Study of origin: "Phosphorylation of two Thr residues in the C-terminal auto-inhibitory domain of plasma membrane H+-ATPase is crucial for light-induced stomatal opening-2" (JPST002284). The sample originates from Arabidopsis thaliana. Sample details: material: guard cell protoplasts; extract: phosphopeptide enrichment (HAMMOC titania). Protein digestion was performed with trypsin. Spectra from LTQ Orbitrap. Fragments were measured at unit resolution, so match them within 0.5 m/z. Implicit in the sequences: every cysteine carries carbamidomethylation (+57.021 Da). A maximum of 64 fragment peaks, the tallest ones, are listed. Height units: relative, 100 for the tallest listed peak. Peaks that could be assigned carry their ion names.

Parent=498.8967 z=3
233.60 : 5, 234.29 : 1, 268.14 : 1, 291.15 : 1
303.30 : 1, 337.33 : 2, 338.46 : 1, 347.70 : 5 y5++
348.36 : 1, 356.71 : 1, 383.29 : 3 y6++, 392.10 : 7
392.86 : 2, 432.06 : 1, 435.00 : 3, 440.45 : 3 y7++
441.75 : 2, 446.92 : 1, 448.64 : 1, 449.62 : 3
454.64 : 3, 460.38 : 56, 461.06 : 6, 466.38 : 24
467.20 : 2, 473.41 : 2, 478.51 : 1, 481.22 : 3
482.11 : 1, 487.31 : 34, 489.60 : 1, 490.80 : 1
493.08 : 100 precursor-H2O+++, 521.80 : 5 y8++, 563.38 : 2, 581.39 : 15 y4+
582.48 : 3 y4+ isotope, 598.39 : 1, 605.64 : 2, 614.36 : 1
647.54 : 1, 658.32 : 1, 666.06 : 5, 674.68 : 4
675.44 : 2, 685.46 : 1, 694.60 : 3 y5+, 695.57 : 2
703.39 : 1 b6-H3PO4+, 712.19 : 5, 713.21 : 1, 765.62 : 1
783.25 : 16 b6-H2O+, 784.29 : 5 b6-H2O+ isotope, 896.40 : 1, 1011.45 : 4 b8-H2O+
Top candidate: ERS[+79.9663]YNALDYRK
Confidence: 0.95
Lower-ranked matches: ERSY[+79.9663]NALDYRK, 0.05
The peaks do not settle the modification site.
Molecular formula: C61H96N19O23P
Calculated mass: 1493.6664 Da
Precursor error: +1.2 ppm
Measured neutral mass: 1493.668 Da